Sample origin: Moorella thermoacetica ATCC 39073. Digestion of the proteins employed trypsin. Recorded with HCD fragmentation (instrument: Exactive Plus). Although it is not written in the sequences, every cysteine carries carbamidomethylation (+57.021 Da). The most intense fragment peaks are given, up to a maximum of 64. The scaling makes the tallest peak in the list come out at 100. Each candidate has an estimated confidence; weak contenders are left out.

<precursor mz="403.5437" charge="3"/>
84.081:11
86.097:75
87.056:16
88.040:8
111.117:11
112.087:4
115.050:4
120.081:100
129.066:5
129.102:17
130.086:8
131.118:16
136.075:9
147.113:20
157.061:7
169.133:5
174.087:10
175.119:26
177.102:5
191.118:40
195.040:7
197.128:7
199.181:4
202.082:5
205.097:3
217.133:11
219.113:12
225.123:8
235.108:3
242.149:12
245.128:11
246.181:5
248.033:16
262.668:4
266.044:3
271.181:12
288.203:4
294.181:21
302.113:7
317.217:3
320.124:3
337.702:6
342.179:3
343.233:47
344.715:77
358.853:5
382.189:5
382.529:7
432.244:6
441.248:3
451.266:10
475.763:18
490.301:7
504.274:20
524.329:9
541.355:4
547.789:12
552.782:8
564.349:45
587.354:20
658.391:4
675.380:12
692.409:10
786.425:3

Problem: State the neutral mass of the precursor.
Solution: Mass (neutral) 1207.609 Da, computed as (m/z − 1.00728) × 3.

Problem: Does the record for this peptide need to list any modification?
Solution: No, nothing to report.

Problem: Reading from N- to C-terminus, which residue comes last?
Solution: R (arginine).

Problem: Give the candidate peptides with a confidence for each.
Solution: NSGFDFPLRR
How sure: 99%
Not ruled out: none

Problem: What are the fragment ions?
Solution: 86.10 -> Imm-L/I | 87.06 -> a1+ | 88.04 -> Imm-D | 112.09 -> Imm-R-NH3 | 120.08 -> Imm-F | 174.09 -> a2+ | 175.12 -> y1+ | 177.10 -> int(GF-CO) | 202.08 -> b2+ | 205.10 -> int(GF) | 217.13 -> int(FP-CO) | 245.13 -> int(FP) | 262.67 -> y4-NH3++ | 271.18 -> y4++ | 320.12 -> int(GFD) | 344.72 -> y5++ | 475.76 -> y7++ | 504.27 -> y8++ | 524.33 -> y4-NH3+ | 541.36 -> y4+ | 547.79 -> y9++ | 786.43 -> y6-NH3+

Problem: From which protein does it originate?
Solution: Mg chelatase-related protein (Moth_1022, Q2RJQ3), residues 54 to 63; number of other genes with the same peptide: 1.

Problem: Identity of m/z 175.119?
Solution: For m/z 175.119, the assignment is y1+: the last residue (R), charge 1+.